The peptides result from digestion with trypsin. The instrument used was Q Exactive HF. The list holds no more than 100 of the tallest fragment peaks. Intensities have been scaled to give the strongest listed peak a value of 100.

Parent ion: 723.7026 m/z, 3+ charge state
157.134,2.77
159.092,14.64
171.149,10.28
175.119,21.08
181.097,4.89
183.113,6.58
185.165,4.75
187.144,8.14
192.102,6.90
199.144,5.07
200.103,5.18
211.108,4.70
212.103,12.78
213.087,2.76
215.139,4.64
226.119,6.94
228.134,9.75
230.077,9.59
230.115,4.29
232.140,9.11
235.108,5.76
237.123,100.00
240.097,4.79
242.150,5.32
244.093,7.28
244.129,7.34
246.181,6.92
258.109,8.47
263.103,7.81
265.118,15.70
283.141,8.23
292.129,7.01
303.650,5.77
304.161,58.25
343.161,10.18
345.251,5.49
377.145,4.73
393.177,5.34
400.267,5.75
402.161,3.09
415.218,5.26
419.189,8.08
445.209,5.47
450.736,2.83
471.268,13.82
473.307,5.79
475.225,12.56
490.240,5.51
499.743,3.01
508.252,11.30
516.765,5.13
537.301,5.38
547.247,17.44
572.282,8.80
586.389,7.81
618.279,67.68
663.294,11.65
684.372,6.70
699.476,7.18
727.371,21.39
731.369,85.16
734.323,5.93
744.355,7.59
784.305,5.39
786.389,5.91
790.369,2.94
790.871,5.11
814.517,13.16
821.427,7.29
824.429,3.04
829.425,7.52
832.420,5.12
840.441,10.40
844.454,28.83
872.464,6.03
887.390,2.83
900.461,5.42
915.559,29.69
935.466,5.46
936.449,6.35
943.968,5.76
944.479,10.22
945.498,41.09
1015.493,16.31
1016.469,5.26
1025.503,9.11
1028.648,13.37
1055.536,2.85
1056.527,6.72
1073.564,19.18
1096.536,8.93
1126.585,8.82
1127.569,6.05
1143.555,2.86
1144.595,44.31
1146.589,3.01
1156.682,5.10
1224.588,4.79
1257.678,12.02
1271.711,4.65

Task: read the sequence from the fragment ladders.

The precursor ion at m/z 723.7026 carries charge 3+, so its neutral mass is 2168.086 Da.

y ladder (C-terminus first), start = water + proton (19.018):
y1 175.119: +156.101 = R
y2 304.161: +129.042 = E
y3 419.189: +115.028 = D
y4 547.247: +128.058 = Q
y5 618.279: +71.032 = A
y6 731.369: +113.090 = L/I
y7 844.454: +113.085 = L/I
y8 945.498: +101.044 = T
y9 1073.564: +128.066 = Q
y10 1144.595: +71.031 = A
y11 1257.678: +113.083 = L/I
End of the y ladder to MH+: 911.42 = an unread stretch

b series from the N-terminal end, starting value H+ (1.007):
b2 265.118: +264.111 = possibly T + Y (order not shown)
b3 393.177: +128.059 = Q
b(n) 1025.503: +632.326 = an unread stretch
b(n) 1096.536: +71.033 = A
b(n) 1224.588: +128.052 = Q

Between the cleavages of b 393.177 and y 1257.678, by the precursor mass: 519.25 = an unread stretch

That gives [gap 264.111]Q[gap 519.25]LAQTLLAQDER; these steps do not settle the rest. L stands for leucine or isoleucine, which have the same mass.

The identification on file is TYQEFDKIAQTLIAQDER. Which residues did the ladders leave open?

264.111 Da is TY, whose residues add up to 264.111.
519.25 Da is EFDK, whose residues add up to 519.233.
The whole peptide comes to 2168.075 Da, against 2168.086 measured.

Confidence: very strong
Fragment annotation:
| m/z | ion |
|---|---|
| 175.12 | y1 |
| 187.14 | int TL-28 |
| 200.10 | int AQ |
| 212.10 | int QT-18 |
| 215.14 | int TL |
| 230.12 | int QT |
| 235.11 | int FD-28 |
| 237.12 | a2 |
| 240.10 | int QE-18 |
| 244.09 | int QD |
| 244.13 | int DK |
| 258.11 | int QE |
| 263.10 | int FD |
| 265.12 | b2 |
| 292.13 | int YQ |
| 304.16 | y2 |
| 393.18 | b3 |
| 402.16 | y3-17 |
| 419.19 | y3 |
| 547.25 | y4 |
| 618.28 | y5 |
| 731.37 | y6 |
| 844.45 | y7 |
| 944.48 | y16-17^2 |
| 945.50 | y8 |
| 1025.50 | b8 |
| 1056.53 | y9-17 |
| 1073.56 | y9 |
| 1096.54 | b9 |
| 1126.59 | y10-18 |
| 1127.57 | y10-17 |
| 1144.60 | y10 |
| 1224.59 | b10 |
| 1257.68 | y11 |